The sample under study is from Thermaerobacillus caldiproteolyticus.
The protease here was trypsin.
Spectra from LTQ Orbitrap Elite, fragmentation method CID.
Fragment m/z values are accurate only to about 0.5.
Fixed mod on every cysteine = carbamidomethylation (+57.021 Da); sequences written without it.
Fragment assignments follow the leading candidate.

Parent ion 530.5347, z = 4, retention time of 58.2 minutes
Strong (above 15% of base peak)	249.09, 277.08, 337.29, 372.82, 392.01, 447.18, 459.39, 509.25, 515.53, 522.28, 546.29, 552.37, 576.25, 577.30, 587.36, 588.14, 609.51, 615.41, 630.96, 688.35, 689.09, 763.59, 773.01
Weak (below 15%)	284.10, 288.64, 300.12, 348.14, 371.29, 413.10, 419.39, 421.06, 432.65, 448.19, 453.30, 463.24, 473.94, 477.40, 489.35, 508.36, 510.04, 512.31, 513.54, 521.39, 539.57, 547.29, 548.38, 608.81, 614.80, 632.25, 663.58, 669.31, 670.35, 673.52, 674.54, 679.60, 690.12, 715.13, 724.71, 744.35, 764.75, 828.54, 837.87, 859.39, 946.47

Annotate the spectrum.
- y2, 284.10
- y9++, 432.65
- y10++, 489.35
- y12++, 587.36
- y12+++, 392.01
- y13++, 630.96
- y14++, 688.35
- y14+++, 459.39
- y16+++, 515.53
- y19+++, 615.41
- b2, 277.08
- b3, 348.14
- b4, 447.18
- b5, 576.25
- b7, 744.35
- b8, 859.39
- b9, 946.47
- b10++, 522.28
- a2, 249.09
- y13+++ or y4-NH3, 421.06
- b4 iso1, 448.19
- b5 iso1, 577.30

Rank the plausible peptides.
1. IYAVEPADSPVLSGGKPGPHK	very high, 99%

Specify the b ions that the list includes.
b2, b3, b4, b5, b7, b8, b9 and b10.

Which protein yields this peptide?
Cysteine synthase (HNR31_003544, A0A7W0BZF2), residues 199 to 219.

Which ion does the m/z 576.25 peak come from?
m/z 576.25: b5, the first 5 residues (IYAVE), charge 1+.

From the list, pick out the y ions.
y2, y9, y10, y12, y13, y14, y16 and y19.